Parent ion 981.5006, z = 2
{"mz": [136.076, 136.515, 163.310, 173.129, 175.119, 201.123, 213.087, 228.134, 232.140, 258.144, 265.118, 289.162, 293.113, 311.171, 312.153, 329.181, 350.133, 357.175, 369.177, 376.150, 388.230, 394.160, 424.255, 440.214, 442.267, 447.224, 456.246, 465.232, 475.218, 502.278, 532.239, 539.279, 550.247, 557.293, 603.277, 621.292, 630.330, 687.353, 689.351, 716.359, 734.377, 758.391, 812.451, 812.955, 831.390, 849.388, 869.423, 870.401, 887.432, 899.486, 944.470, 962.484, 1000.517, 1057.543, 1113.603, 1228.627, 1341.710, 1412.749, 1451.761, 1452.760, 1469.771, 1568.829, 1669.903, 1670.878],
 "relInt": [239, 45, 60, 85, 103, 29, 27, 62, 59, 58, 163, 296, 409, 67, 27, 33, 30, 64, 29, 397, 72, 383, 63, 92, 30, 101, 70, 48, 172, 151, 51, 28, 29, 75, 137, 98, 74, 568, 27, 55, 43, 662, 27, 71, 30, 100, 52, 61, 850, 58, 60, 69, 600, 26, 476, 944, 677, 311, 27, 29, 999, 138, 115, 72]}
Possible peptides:
  YETVGALDLLEAGQNVGGR [almost certain, 99%]
Modifications: none
Chemical formula: C84H136N24O30
Monoisotopic mass: 1960.9854 Da
Intensity explained: 88%
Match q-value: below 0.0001
Measured neutral mass: 1960.987 Da
Residues the ladder does not order: Y1-E2
Matched peaks: y1 at 175.119, y2 at 232.140, y3 at 289.162, y4 at 388.230, y5 at 502.278, y6 at 630.330, y7 at 687.353, y8 at 758.391, y9 at 887.432, y10 at 1000.517, y11 at 1113.603, y12 at 1228.627, y13 at 1341.710, y14 at 1412.749, y15 at 1469.771, y16 at 1568.829, b2 at 293.113, b3 at 394.160, b5 at 550.247, b6 at 621.292, b7 at 734.377, b9 at 962.484, y9-H2O at 869.423, y9-NH3 at 870.401, y15-H2O at 1451.761, b3-H2O at 376.150, b4-H2O at 475.218, b5-H2O at 532.239, b6-H2O at 603.277, b7-H2O at 716.359, b8-H2O at 831.390, b9-H2O at 944.470, a2 at 265.118, internal TV-CO at 173.129, internal TV at 201.123, internal VGA at 228.134, internal TVG at 258.144, internal TVGA at 329.181, internal GALD at 357.175, Y immonium at 136.076, y15-H2O iso1 at 1452.760

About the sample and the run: The sample comes from Paracoccus denitrificans SD1. Sample details: material: cells. Enzyme: trypsin. Fragment spectra were generated by HCD and measured on Orbitrap Exploris 480.